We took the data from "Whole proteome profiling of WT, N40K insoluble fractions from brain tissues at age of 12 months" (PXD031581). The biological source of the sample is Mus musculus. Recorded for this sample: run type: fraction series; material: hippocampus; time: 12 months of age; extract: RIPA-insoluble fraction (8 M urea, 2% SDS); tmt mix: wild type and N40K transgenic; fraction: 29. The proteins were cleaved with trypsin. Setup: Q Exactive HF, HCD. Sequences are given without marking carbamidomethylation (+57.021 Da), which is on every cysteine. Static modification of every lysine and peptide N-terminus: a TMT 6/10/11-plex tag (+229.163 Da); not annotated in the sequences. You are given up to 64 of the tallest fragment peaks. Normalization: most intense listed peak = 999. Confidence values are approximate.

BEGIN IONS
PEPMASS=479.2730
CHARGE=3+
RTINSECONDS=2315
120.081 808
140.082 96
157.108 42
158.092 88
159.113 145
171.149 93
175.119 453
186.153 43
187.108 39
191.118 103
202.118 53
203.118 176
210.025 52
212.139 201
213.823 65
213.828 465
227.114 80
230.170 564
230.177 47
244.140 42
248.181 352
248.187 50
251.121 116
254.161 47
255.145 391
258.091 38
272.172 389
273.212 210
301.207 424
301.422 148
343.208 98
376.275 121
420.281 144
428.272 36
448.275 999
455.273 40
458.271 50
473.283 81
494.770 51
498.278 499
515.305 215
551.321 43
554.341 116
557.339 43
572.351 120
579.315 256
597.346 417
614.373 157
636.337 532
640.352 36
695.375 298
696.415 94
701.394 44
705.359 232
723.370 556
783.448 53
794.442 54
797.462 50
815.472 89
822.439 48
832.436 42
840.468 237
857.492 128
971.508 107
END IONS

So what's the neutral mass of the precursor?
The neutral mass is 1434.797 Da, from (m/z − 1.00728) × 3.

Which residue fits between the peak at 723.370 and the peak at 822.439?
The peaks are 99.069 apart, matching valine (V) with residue mass 99.068.

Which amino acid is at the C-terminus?
The residue is arginine (R).

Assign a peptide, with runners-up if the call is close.
AFMGSVVSRPR (confidence 99%)

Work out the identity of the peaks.
immonium F at 120.081 | y1-H2O at 157.108 | y1-NH3 at 158.092 | internal SV-CO at 159.113 | y1 at 175.119 | internal SV at 187.108 | cleaved tag at 230.170 | internal SR at 244.140 | y2-H2O at 254.161 | y2-NH3 at 255.145 | y2 at 272.172 | a1 at 273.212 | b1 at 301.207 | internal VSR at 343.208 | a2 at 420.281 | y3 at 428.272 | b2 at 448.275 | y9++ at 494.770 | y4-NH3 at 498.278 | y4 at 515.305 | a3 at 551.321 | b3 at 579.315 | y5-NH3 at 597.346 | y5 at 614.373 | b4 at 636.337 | a5 at 695.375 | y6-NH3 at 696.415 | b5-H2O at 705.359 | b5 at 723.370 | y7-NH3 at 783.448 | a6 at 794.442 | b6 at 822.439 | y8-NH3 at 840.468 | y8 at 857.492 | y9-NH3 at 971.508